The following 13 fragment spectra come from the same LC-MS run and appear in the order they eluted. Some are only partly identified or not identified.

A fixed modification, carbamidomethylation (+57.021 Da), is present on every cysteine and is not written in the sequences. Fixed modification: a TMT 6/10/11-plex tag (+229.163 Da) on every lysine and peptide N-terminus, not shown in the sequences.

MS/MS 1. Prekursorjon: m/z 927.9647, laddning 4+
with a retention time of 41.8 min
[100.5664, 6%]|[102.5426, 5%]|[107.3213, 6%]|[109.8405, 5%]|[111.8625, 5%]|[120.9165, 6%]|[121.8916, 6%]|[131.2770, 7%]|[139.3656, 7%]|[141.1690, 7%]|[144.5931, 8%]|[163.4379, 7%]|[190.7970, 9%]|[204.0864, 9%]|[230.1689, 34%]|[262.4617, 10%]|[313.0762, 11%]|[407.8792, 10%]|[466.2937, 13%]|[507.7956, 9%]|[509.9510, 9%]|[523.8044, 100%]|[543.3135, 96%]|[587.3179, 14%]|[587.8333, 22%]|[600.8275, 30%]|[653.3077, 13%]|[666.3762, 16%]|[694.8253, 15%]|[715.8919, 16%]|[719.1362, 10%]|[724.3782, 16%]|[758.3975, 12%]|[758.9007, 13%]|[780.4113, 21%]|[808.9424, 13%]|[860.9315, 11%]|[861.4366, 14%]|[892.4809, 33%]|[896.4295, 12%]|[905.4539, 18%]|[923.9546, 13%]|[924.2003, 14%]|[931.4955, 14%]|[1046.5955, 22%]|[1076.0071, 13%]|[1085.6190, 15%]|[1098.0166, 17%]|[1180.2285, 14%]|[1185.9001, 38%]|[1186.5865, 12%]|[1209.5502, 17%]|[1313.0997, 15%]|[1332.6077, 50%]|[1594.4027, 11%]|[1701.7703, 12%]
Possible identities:
1. CIAKN[Deamidated]GAGQAECSCQVTVDDAPARENAK, good
Peak identities:
whole tag: 230.1689
b4(2+): 466.2937
y7(2+): 507.7956
b5(2+): 523.8044
y8(2+): 543.3135
b7(2+): 587.8333
y9(2+): 600.8275
b10(2+): 715.8919
y12(2+): 758.3975
y12(2+)+i: 758.9007
b11(2+): 780.4113
b5: 1046.5955
y8: 1085.6190

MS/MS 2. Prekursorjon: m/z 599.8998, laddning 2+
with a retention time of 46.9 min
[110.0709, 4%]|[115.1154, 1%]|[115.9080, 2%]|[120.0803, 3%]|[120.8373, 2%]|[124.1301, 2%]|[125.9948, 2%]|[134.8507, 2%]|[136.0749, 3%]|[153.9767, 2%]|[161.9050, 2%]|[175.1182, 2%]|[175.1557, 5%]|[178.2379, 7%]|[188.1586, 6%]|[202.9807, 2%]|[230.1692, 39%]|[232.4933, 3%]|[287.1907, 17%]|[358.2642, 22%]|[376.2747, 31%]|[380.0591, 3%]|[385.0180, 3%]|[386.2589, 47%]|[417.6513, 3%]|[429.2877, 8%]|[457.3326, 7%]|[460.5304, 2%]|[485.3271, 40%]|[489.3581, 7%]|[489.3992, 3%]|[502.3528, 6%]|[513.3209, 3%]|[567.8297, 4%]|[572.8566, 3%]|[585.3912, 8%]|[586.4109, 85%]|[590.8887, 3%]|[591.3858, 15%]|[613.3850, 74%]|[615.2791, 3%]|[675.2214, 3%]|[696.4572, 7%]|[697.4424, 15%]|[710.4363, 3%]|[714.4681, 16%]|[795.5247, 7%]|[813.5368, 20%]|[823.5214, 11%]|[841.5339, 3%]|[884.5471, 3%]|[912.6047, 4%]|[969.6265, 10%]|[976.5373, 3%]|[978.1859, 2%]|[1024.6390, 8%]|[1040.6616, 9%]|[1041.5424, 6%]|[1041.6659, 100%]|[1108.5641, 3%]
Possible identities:
1. GVVQPLK, firm
Peak identities:
whole tag: 230.1692
b1: 287.1907
a2: 358.2642
y1: 376.2747
b2: 386.2589
a3: 457.3326
b3: 485.3271
y2: 489.3581
a4: 585.3912
y3: 586.4109
prec-H2O(2+): 590.8887
prec-NH3(2+): 591.3858
b4: 613.3850
y4-H2O: 696.4572
y4-NH3: 697.4424
b5: 710.4363
y4: 714.4681
a6: 795.5247
y5: 813.5368
b6: 823.5214
y6: 912.6047

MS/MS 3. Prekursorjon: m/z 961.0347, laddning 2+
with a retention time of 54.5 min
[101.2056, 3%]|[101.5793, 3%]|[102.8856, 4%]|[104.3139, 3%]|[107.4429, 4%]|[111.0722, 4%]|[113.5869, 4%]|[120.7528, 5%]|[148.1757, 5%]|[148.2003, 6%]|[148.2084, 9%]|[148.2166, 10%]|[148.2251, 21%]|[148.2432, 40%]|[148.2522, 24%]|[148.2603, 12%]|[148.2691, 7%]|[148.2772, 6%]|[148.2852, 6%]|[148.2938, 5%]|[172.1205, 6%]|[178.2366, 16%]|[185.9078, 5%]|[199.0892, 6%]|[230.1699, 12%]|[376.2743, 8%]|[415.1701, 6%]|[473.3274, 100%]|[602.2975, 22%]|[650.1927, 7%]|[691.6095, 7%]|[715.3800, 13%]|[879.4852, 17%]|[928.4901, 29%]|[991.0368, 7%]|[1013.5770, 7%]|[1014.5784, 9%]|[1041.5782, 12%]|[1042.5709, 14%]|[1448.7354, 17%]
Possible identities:
1. QEDLVNIPGHDPK isolated at M+1, firm
Peak identities:
whole tag: 230.1699
y1: 376.2743
y2: 473.3274
b3: 602.2975
b4: 715.3800
y6: 879.4852
b6: 928.4901
a7: 1013.5770
a7+i: 1014.5784
b7: 1041.5782
b7+i: 1042.5709

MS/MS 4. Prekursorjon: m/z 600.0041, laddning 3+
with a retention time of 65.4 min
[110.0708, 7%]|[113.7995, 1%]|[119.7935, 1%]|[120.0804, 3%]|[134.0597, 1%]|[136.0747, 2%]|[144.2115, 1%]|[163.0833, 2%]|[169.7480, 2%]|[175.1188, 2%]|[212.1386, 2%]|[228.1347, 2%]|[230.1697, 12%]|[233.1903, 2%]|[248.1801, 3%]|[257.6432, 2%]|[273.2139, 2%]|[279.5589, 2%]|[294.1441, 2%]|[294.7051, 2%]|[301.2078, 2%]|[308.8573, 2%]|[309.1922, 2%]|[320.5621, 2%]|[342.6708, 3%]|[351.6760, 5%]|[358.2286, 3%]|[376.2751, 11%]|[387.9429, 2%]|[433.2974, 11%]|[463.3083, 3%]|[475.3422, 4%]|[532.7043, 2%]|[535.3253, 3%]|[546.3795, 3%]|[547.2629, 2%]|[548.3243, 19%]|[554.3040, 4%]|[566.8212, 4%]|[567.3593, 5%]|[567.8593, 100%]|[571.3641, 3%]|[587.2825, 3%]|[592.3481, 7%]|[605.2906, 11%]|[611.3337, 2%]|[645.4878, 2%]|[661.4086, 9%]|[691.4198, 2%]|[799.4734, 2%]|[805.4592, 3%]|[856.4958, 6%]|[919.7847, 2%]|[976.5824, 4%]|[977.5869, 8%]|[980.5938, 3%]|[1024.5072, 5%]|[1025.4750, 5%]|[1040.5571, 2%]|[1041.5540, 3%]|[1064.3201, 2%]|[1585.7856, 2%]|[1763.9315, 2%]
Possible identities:
1. QCSPPPQLLNGK isolated at M+1, good
Peak identities:
whole tag: 230.1697
b1: 358.2286
y1: 376.2751
y2: 433.2974
b3-H2O: 587.2825
b3: 605.2906
b7: 1024.5072

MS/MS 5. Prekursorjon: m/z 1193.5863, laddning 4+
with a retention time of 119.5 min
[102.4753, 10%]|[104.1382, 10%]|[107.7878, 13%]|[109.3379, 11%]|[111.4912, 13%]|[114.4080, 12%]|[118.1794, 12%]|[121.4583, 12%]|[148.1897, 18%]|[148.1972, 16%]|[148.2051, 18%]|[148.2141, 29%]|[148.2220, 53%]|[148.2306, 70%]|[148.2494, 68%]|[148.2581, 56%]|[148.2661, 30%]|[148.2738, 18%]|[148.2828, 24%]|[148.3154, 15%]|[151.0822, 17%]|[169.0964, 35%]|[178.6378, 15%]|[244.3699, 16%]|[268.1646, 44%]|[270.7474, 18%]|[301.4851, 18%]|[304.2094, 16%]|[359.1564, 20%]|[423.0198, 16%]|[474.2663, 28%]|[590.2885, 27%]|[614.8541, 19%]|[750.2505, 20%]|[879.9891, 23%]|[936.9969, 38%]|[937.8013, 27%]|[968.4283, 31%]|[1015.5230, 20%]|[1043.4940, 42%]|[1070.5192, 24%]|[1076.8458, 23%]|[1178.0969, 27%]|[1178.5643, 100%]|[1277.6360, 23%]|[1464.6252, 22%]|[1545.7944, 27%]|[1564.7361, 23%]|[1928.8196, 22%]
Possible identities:
1. RSDGKPEQATVEDTGPPEVNEDDSDVPAVVPLSEYDAVER isolated at M+1, speculative
2. RSDGKPEQATVEDTGPPEVN[Deamidated]EDDSDVPAVVPLSEYDAVER, speculative
3. RSDGKPEQ[Deamidated]ATVEDTGPPEVNEDDSDVPAVVPLSEYDAVER, speculative
Peak identities, taking the likeliest candidate:
y4: 474.2663
b7(2+): 614.8541
y8: 968.4283
b15(2+): 1015.5230
y10: 1178.5643
y11: 1277.6360

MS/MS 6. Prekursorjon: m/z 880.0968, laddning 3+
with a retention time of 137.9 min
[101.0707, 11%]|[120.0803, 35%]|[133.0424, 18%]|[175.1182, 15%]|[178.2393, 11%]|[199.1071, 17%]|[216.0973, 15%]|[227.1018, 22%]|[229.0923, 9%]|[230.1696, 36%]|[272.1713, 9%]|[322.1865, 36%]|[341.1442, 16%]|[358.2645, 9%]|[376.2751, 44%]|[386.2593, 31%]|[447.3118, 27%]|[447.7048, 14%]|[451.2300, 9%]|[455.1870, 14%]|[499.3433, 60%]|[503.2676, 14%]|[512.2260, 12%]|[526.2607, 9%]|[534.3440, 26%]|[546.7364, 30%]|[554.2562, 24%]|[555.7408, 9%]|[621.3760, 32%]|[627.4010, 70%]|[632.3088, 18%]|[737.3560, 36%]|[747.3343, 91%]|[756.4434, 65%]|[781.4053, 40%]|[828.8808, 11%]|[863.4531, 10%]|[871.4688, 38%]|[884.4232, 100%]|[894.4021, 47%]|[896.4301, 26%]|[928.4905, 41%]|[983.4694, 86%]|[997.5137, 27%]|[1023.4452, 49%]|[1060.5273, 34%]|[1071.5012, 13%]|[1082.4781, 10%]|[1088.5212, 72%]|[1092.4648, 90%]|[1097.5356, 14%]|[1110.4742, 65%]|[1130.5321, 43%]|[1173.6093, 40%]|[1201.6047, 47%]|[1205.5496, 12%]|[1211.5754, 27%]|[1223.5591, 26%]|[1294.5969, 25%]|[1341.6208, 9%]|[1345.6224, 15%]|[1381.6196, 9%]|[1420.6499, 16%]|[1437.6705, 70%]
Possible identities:
1. GVLQEN[Deamidated]GCLPENNVFSQAEFR, good
Peak identities:
imm Q: 101.0707
imm F: 120.0803
imm C(cam): 133.0424
y1: 175.1182
internal-PE-CO: 199.1071
internal-SQ: 216.0973
internal-PE: 227.1018
internal-NN: 229.0923
whole tag: 230.1696
y2: 322.1865
internal-PEN: 341.1442
a2: 358.2645
b2: 386.2593
y3: 451.2300
internal-PENN: 455.1870
b3: 499.3433
internal-PENNV: 554.2562
b4: 627.4010
y5-H2O: 632.3088
y6: 737.3560
b5: 756.4434
b6: 871.4688
y7: 884.4232
b7: 928.4905
a8: 1060.5273
b8-NH3: 1071.5012
b8: 1088.5212
y9: 1097.5356
a9: 1173.6093
b9: 1201.6047
y10: 1211.5754
y12-NH3: 1420.6499
y12: 1437.6705

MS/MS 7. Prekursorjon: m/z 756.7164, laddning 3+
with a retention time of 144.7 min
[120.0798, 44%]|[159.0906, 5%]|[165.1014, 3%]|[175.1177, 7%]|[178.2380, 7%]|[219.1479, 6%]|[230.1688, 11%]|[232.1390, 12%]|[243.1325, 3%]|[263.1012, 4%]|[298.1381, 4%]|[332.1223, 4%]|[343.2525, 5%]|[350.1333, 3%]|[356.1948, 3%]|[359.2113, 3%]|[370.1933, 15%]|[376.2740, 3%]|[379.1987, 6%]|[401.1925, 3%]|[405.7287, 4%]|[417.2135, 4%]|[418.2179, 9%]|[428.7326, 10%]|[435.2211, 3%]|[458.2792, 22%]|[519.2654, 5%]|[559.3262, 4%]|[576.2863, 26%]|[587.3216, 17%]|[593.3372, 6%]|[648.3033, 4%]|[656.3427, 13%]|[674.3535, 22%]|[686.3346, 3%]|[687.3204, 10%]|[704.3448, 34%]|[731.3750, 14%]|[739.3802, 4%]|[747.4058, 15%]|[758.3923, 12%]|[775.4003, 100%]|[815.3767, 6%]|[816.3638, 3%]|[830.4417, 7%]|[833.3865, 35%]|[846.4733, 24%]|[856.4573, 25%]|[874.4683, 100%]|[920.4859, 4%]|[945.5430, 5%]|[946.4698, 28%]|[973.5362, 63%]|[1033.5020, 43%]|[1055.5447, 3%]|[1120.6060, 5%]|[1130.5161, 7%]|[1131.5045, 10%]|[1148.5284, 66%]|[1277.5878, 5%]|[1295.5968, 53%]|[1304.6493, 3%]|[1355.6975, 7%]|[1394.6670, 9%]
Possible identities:
1. LDESTVVFN[Deamidated]SLEQGTWGR, tentative
Peak identities:
imm F: 120.0798
imm W: 159.0906
y1: 175.1177
whole tag: 230.1688
y2: 232.1390
internal-LE: 243.1325
internal-FN[Deamidated]: 263.1012
internal-FN[Deamidated]S-H2O: 332.1223
b1: 343.2525
internal-FN[Deamidated]S: 350.1333
y3-NH3: 401.1925
y3: 418.2179
b2: 458.2792
y4: 519.2654
a3: 559.3262
y5: 576.2863
b3: 587.3216
y11(2+): 648.3033
b4-H2O: 656.3427
b4: 674.3535
y6-H2O: 686.3346
y6-NH3: 687.3204
y6: 704.3448
a5: 747.4058
b5: 775.4003
y7-H2O: 815.3767
y7-NH3: 816.3638
y7: 833.3865
a6: 846.4733
b6-H2O: 856.4573
b6: 874.4683
a7: 945.5430
y8: 946.4698
b7: 973.5362
y9: 1033.5020
b8: 1120.6060
y10-H2O: 1130.5161
y10-NH3: 1131.5045
y10: 1148.5284
y11-H2O: 1277.5878
y11: 1295.5968
b10-H2O: 1304.6493
y12: 1394.6670

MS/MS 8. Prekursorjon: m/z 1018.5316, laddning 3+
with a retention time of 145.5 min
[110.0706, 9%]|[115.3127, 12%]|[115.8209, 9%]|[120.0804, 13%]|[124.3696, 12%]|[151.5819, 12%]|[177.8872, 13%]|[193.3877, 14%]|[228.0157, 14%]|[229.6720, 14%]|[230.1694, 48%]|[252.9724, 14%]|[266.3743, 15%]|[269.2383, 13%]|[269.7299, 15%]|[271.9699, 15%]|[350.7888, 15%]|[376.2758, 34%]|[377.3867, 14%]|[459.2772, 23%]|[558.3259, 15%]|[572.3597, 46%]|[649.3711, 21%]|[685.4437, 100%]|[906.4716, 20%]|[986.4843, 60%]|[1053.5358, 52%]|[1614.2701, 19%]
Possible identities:
1. ASAILPGVSDSETLSNEVFQESGEK isolated at M+1, good
Peak identities:
imm F: 120.0804
whole tag: 230.1694
y1: 376.2758
b3: 459.2772
b4: 572.3597
y4: 649.3711
b5: 685.4437
y6: 906.4716
y7: 1053.5358

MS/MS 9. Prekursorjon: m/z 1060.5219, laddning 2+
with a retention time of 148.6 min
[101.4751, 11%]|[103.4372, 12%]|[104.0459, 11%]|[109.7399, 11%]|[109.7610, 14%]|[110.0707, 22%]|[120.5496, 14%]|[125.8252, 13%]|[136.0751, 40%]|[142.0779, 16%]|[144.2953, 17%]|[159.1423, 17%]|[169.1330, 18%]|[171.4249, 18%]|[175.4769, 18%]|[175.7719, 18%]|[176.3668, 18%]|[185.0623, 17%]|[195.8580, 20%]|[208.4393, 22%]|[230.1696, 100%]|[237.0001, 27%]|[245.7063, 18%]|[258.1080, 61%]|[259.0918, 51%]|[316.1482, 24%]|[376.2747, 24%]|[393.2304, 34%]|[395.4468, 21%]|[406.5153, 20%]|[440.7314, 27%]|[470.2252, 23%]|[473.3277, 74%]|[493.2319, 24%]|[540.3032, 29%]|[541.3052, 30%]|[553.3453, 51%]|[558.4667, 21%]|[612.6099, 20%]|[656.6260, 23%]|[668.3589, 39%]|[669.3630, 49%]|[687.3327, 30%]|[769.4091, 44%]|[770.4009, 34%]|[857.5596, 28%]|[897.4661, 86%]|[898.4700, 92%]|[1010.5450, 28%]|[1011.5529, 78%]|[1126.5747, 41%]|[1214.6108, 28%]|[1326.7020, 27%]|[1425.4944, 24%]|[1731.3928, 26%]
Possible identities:
1. YFQ[Deamidated]TQINSLYENIQE, speculative
2. YFQTQ[Deamidated]INSLYENIQE, speculative
3. YFQTQINSLYEN[Deamidated]IQE, speculative
4. YFQTQIN[Deamidated]SLYENIQE, speculative
Peak identities, taking the likeliest candidate:
imm Y: 136.0751
whole tag: 230.1696
y2-H2O: 258.1080
y2-NH3: 259.0918
b1: 393.2304
internal-SLYE: 493.2319
b2: 540.3032
b3: 669.3630
b4: 770.4009
b5: 898.4700
b6: 1011.5529

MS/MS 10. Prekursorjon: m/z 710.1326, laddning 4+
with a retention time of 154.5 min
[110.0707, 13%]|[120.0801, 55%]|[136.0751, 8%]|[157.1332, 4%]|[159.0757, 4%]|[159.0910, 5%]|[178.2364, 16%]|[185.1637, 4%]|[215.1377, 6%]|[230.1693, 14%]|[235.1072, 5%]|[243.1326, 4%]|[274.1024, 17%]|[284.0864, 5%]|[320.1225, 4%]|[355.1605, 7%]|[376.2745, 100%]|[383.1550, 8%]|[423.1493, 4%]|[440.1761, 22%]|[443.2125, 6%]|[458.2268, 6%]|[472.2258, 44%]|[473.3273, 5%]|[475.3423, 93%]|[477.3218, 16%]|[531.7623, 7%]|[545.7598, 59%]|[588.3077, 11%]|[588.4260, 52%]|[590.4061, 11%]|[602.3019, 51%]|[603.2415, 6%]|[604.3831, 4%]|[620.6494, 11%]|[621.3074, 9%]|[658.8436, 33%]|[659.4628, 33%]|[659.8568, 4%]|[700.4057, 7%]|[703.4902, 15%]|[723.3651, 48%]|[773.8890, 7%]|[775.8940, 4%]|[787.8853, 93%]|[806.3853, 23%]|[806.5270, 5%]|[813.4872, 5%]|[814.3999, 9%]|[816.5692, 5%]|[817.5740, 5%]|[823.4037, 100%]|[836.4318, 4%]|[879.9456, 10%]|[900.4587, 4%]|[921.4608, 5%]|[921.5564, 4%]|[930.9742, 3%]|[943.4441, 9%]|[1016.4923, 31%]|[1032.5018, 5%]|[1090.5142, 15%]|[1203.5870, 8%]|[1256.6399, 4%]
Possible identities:
1. EFN[Deamidated]GQHFILEEAITGDFALVK, firm
Peak identities:
imm H: 110.0707
imm F: 120.0801
internal-TG: 159.0757
internal-IT: 215.1377
whole tag: 230.1693
internal-LE: 243.1326
internal-TGD: 274.1024
internal-FN[Deamidated]G: 320.1225
y1: 376.2745
internal-LEEA: 443.2125
b6(2+): 472.2258
y2: 475.3423
b7(2+): 545.7598
y3: 588.4260
b8(2+): 602.3019
b3: 621.3074
b9(2+): 658.8436
y4: 659.4628
b10(2+): 723.3651
b11(2+): 787.8853
b5: 806.3853
y5: 806.5270
b12-H2O(2+): 814.3999
b12(2+): 823.4037
b13(2+): 879.9456
b14-H2O(2+): 921.4608
y6: 921.5564
b6: 943.4441
b16(2+): 1016.4923
b7: 1090.5142
b8: 1203.5870

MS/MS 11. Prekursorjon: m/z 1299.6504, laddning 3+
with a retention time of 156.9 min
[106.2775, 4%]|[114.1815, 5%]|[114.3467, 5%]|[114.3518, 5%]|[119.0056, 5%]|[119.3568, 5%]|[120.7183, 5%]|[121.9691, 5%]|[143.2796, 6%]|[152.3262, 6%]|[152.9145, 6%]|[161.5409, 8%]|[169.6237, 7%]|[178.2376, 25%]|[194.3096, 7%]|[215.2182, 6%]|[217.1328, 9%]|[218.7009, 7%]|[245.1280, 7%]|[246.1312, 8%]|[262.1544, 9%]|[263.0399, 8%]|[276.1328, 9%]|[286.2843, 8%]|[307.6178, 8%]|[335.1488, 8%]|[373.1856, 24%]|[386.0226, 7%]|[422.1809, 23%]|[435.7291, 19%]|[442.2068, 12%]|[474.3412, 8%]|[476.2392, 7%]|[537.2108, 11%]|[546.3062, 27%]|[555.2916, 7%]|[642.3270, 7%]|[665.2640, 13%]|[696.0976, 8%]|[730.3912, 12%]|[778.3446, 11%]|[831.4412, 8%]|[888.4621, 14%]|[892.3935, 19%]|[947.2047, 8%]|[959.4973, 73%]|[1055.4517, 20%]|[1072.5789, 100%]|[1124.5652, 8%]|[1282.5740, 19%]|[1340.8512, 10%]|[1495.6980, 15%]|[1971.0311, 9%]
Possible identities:
1. TTNPSTGALPFQSLSVADLGDVNVNLYNLQDSCR isolated at M+1, good
Peak identities:
internal-PF-CO: 217.1328
internal-PF: 245.1280
internal-FQ: 276.1328
y2: 335.1488
internal-PFQ: 373.1856
y3: 422.1809
y4: 537.2108
b3: 546.3062
y5: 665.2640
b5: 730.3912
y6: 778.3446
b6: 831.4412
b7: 888.4621
y7: 892.3935
b8: 959.4973
y8: 1055.4517
b9: 1072.5789
y10: 1282.5740
y12: 1495.6980

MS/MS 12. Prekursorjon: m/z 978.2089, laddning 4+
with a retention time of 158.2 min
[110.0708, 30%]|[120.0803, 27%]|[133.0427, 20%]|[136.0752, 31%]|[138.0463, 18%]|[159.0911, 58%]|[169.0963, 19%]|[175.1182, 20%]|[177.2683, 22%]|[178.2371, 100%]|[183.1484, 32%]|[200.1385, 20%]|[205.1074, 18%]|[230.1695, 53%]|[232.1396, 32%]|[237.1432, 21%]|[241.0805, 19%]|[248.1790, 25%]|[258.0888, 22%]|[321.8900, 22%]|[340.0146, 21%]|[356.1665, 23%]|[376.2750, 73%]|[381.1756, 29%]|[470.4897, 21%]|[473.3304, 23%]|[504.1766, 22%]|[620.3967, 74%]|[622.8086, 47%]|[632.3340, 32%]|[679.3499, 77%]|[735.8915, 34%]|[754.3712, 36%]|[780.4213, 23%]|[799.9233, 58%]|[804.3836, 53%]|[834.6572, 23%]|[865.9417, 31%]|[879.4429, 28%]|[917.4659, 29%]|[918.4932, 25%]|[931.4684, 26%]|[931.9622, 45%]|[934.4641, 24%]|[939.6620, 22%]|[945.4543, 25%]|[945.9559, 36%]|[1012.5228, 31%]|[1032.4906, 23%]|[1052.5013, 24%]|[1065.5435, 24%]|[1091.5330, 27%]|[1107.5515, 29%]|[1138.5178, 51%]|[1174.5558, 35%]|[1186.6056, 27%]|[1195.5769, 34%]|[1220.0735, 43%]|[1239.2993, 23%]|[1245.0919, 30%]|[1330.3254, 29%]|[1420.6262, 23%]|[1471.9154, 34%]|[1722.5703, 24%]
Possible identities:
1. SEYQAAVEHLLQMCVDGDLVCEVDLGDLSAEGR isolated at M+2, fair
2. SEYQAAVEHLLQ[Deamidated]MCVDGDLVCEVDLGDLSAEGR isolated at M+1, speculative
Peak identities, taking the likeliest candidate:
imm H: 110.0708
imm C(cam): 133.0427
imm Y: 136.0752
y1: 175.1182
whole tag: 230.1695
y2: 232.1396
internal-CEVD: 504.1766
b9(2+): 622.8086
y6: 632.3340
b10(2+): 679.3499
b11(2+): 735.8915
b12(2+): 799.9233
y8: 804.3836
b6: 879.4429
y9: 917.4659
b14(2+): 945.4543
b14(2+)+i: 945.9559
y10: 1032.4906
b16(2+): 1052.5013
b8: 1107.5515
b18(2+): 1138.5178
y13: 1420.6262

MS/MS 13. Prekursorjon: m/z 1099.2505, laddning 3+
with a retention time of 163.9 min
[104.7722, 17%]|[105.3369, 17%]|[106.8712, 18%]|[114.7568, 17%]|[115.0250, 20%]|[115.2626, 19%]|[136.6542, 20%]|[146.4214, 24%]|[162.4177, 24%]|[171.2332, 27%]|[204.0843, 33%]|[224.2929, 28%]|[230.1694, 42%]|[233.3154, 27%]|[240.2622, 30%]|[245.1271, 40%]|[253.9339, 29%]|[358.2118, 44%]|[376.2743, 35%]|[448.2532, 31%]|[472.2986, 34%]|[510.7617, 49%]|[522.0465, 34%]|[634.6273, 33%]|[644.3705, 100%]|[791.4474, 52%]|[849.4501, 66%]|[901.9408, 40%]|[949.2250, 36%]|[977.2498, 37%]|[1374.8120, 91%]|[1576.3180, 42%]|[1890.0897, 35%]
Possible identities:
1. EITFENGEELTEEGLPFLILFHMK isolated at M+1, good
Peak identities:
whole tag: 230.1694
internal-LPF: 358.2118
y1: 376.2743
b2: 472.2986
y3: 644.3705
y4: 791.4474
b5: 849.4501
y9: 1374.8120

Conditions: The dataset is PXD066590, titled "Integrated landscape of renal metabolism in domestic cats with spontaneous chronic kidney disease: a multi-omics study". Organism of origin: Felis catus. The study profiles metabolic reprogramming in the kidneys of domestic cats with spontaneous chronic kidney disease, comparing healthy controls, early-stage (IRIS 1/2) and late-stage (IRIS 3/4) CKD. Renal cortex and medulla proteomes were measured with TMT 6-plex multiplexing, with pooled reference channels in every set, alongside serum metabolomics and tissue RNA-seq. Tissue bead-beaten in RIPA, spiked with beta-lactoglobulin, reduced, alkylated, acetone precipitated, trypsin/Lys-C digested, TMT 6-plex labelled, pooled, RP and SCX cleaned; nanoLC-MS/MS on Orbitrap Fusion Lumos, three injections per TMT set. Recorded for this sample: material: kidney cortex. The enzyme used for digestion was trypsin. Data were collected on Orbitrap Fusion Lumos.